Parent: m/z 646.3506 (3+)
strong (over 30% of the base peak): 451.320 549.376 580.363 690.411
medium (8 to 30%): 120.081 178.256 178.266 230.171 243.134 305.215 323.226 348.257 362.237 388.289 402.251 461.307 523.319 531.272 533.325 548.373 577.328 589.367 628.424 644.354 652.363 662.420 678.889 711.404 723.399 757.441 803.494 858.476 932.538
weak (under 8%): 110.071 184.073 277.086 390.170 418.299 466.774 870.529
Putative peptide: (+304.21)-NTGIIEM(+15.99)FMEK(+304.21)
Match confidence: 99%
Competing matches: none close
Mods: a TMTpro tag on the N-terminus, oxidation on M7 and a TMTpro tag on K11
Precursor mass error: +0.2 ppm
Explained intensity: 51%
Cleavages seen: 8 of 10
Protein match: Myomesin-1 (Myom1, Q62234)
Species: Mus musculus
Observed mass: 1936.030 Da
Stretches of unproven order: N1-G3
Ion assignments: 120.081 [immonium F], 243.134 [internal IE], 277.086 [internal EM(+15.99)], 305.215 [intact tag], 390.170 [internal IEM(+15.99)], 451.320 [y1], 577.328 [b3], 580.363 [y2], 662.420 [a4], 690.411 [b4], 711.404 [y3], 803.494 [b5], 858.476 [y4], 932.538 [b6]

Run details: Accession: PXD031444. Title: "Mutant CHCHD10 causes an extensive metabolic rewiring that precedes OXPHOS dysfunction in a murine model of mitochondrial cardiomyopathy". The sample was sourced from Mus musculus. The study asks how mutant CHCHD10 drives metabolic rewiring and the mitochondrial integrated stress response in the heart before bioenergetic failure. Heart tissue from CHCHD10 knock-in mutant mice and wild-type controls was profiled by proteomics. Recorded for this sample: material: heart. Digestion: trypsin. Fragmentation: HCD; instrument: Orbitrap Fusion Lumos.